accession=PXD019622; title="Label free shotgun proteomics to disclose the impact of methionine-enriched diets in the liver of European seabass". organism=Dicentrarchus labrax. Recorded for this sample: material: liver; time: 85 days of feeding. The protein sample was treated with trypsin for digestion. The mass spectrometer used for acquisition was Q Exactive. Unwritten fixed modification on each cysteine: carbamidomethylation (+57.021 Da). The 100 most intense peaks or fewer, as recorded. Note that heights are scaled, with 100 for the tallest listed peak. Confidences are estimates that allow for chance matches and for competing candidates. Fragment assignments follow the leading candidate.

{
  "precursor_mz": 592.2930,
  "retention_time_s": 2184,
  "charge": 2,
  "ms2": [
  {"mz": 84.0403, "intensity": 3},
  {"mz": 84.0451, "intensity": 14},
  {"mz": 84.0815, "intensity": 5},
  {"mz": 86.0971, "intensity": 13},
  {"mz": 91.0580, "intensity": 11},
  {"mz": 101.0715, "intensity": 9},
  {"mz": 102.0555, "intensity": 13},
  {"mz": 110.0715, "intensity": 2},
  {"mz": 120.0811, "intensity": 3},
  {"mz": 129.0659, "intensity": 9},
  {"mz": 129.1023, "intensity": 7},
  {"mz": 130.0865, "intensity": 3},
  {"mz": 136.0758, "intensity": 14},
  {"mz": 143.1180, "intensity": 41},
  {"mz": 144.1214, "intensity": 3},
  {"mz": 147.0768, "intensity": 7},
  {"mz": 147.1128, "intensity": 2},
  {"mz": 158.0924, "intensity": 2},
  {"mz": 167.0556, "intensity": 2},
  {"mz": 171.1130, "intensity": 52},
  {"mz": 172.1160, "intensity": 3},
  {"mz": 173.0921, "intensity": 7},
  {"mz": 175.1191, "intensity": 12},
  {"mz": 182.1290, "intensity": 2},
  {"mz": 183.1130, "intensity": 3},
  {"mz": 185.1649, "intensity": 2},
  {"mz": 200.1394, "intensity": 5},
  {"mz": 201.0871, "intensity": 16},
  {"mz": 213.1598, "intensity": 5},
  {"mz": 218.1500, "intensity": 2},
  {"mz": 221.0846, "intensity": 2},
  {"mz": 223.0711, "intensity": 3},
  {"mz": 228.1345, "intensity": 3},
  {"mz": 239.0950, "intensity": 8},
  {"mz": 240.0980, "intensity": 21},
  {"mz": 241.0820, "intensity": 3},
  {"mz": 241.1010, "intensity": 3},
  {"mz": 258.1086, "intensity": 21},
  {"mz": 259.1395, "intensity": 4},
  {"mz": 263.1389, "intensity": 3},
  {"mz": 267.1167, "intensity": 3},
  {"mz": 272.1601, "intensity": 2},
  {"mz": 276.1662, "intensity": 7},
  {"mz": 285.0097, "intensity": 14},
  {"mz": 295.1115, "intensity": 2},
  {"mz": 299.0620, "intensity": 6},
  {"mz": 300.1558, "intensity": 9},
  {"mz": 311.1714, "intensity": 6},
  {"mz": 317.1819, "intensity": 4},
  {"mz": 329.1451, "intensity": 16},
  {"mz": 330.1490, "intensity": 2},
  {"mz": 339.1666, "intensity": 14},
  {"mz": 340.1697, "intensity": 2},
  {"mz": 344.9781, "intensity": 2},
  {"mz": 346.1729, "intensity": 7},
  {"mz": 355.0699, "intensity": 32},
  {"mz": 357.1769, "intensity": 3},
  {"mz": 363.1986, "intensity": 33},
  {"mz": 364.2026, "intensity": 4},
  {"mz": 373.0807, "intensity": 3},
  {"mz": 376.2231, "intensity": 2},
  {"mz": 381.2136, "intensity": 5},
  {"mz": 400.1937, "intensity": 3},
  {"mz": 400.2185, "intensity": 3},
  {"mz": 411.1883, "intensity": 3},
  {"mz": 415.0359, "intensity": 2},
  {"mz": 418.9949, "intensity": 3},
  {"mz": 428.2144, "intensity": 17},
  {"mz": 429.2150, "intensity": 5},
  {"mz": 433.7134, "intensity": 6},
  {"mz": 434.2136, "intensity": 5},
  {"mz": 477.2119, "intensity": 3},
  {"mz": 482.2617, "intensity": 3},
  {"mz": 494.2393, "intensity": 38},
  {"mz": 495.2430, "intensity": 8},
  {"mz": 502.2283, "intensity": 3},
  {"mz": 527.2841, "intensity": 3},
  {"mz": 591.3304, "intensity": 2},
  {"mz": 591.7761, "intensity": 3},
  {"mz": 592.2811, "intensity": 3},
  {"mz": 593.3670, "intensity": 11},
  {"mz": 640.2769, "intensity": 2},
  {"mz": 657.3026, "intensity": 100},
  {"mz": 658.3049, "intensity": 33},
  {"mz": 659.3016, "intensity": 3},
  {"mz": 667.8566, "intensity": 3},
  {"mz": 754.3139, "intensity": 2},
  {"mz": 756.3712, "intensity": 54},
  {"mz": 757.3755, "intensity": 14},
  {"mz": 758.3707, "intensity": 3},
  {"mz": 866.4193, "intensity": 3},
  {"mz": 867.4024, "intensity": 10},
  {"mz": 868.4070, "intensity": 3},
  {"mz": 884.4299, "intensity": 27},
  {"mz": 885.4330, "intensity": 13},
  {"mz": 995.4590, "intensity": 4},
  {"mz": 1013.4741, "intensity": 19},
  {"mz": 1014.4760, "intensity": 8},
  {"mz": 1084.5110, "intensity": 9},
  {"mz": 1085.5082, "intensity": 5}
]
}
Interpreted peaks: 175.12: y1 +R | 276.17: y2 +T | 363.20: y3 +S | 494.24: y4 +M | 657.30: y5 +Y | 756.37: y6 +V | 884.43: y7 +Q | 1013.47: y8 +E | 1084.51: y9 +A | 171.11: b2 +VA | 300.16: b3 +E | 428.21: b4 +Q | 527.28: b5 +V | 158.09: y1-NH3 | 259.14: y2-NH3 | 346.17: y3-NH3 | 477.21: y4-NH3 | 640.28: y5-NH3 | 866.42: y7-H2O | 867.40: y7-NH3 | 433.71: y7-H2O²⁺ | 995.46: y8-H2O | 411.19: b4-NH3 | 143.12: a2 | 272.16: a3 | 400.22: a4 | 173.09: int. AE-CO | 200.14: int. QV-CO | 201.09: int. AE | 228.13: int. QV | 240.10: int. EQ-H2O | 258.11: int. EQ | 263.14: int. VY | 267.12: int. YM-CO | 295.11: int. YM | 329.15: int. AEQ | 339.17: int. EQV-H2O | 357.18: int. EQV | 84.05: imm. E-H2O | 101.07: imm. Q | 102.06: imm. E | 136.08: imm. Y | 144.12: a2 13C | 172.12: b2 13C | 241.10: int. EQ-H2O 13C | 330.15: int. AEQ 13C | 340.17: int. EQV-H2O 13C | 364.20: y3 13C | 429.22: b4 13C | 434.21: y7-H2O²⁺ 13C | 495.24: y4 13C | 658.30: y5 13C | 757.38: y6 13C | 868.41: y7-NH3 13C | 885.43: y7 13C | 1014.48: y8 13C | 1085.51: y9 13C
Call: VAEQVYMSTR
ID confidence: 0.99
Elemental formula: C50H82N14O17S
Calculated mass: 1182.5703 Da
Taxon: Dicentrarchus labrax
Precursor neutral mass: 1182.571 Da
Residues whose order the peaks leave open: none